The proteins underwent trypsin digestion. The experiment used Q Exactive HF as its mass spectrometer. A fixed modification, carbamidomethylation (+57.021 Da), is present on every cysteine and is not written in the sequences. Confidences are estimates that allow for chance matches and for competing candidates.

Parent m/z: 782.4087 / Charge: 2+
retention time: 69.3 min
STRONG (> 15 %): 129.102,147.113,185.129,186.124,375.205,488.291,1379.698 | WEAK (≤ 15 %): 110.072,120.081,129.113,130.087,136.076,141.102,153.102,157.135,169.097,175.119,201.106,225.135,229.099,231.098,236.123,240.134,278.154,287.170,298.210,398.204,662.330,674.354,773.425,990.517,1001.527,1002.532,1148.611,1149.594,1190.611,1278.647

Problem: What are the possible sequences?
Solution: GKTEFDIVGELPMK (99%)

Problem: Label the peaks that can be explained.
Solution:
129.10 → y1-H2O
186.12 → b2
375.21 → y3
147.11 → y1
488.29 → y4
231.10 → internal TE
120.08 → immonium F
169.10 → b2-NH3
674.35 → y6
773.43 → y7
201.11 → internal PM-CO
130.09 → y1-NH3
1001.53 → y9
1148.61 → y10
287.17 → b3
278.15 → y2
229.10 → internal PM
398.20 → b4-H2O